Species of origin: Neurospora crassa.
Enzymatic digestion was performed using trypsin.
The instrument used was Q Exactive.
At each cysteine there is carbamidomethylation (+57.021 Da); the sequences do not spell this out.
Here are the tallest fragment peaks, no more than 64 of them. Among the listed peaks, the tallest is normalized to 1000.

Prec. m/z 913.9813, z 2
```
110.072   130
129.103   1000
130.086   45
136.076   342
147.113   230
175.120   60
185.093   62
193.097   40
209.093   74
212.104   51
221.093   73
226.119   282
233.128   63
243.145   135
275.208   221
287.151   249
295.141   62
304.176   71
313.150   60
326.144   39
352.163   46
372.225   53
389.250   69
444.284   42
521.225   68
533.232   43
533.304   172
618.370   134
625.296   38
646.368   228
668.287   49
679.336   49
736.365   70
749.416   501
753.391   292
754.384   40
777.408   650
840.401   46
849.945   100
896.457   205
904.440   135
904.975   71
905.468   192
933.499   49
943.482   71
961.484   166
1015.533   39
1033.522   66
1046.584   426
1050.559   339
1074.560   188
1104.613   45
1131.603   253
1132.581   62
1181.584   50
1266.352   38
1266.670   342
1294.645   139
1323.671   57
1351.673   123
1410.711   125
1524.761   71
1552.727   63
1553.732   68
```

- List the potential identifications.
  FRGTLAMPSIGYGSNKK (prob. 0.99)

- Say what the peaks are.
  y1-H2O (129.10) | y1-NH3 (130.09) | imm Y (136.08) | y1 (147.11) | int PS (185.09) | int GY-CO (193.10) | int GY (221.09) | int NK (243.15) | y2 (275.21) | b2-NH3 (287.15) | b2 (304.18) | y3-NH3 (372.23) | y3 (389.25) | y5 (533.30) | a6 (618.37) | b6 (646.37) | y6-NH3 (679.34) | y7-NH3 (736.37) | a7 (749.42) | y7 (753.39) | b7 (777.41) | p-H2O^2+ (904.98) | p-NH3^2+ (905.47) | a9 (933.50) | b9-H2O (943.48) | b9 (961.48) | y10-NH3 (1033.52) | a10 (1046.58) | y10 (1050.56) | b10 (1074.56) | b11 (1131.60) | y11 (1181.58) | a12 (1266.67) | b12 (1294.65) | b13 (1351.67) | a15 (1524.76) | b15 (1552.73) | b15 iso1 (1553.73)

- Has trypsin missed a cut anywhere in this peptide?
  2, namely after R2 and K16.